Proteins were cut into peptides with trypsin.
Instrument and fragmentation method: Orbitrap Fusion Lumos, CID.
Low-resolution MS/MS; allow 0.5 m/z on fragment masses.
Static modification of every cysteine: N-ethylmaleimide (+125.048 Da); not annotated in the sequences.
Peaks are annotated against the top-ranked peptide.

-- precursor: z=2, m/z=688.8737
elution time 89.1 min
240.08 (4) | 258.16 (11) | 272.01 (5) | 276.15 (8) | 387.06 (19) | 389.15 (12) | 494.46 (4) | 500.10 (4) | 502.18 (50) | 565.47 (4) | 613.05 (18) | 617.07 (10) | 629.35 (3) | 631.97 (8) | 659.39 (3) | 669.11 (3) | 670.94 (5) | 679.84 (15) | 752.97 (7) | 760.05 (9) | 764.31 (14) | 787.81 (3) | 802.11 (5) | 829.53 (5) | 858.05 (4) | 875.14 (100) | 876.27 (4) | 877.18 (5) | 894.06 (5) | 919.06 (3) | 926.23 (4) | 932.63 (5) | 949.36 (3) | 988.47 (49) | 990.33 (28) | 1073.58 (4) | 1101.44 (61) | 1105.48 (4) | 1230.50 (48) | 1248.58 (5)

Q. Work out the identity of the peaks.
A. y2-H2O = 258.16, b2 = 272.01, y2 = 276.15, b3 = 387.06, y3 = 389.15, b4 = 500.10, y4 = 502.18, b5 = 613.05, y5 = 617.07, parent-H2O++ = 679.84, b6 = 760.05, y6 = 764.31, b7 = 875.14, b7 M+1 = 876.27, y7 = 877.18, b8 = 988.47, y8 = 990.33, a9 = 1073.58, b9 = 1101.44, y9 = 1105.48, b10 = 1230.50

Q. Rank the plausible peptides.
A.
1. RDDLIFDIIEK (0.99)